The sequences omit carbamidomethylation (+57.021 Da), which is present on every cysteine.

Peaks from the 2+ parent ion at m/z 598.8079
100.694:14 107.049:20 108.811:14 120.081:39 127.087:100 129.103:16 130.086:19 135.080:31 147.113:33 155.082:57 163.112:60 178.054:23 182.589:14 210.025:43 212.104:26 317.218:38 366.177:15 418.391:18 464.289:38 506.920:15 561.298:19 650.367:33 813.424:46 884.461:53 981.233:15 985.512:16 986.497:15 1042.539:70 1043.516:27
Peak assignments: y(1) +K at 147.113; y(3) +GL at 317.218; y(4) +F at 464.289; y(5) +W at 650.367; y(6) +Y at 813.424; y(7) +A at 884.461; y(8) +T at 985.512; y(9) +G at 1042.539; b(2) +GP at 155.082; b(3) +G at 212.104; y(1)-H2O at 129.103; y(1)-NH3 at 130.086; y(10)-H2O(2+) at 561.298; b(5)-H2O at 366.177; a(2) at 127.087; immonium F at 120.081
Candidate: GPGTAYWFGLK
Reliability: 99%
PTMs: none
Formula: C59H81N13O14
Monoisotopic mass: 1195.6026 Da
Precursor error: -1.1 ppm
Intensity explained: 67%
Bond coverage: 8 of 10
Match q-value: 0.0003
Order not shown by the fragments: G1-P2, G9-L10

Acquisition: Digestion enzyme: trypsin. Measured on Q Exactive (HCD).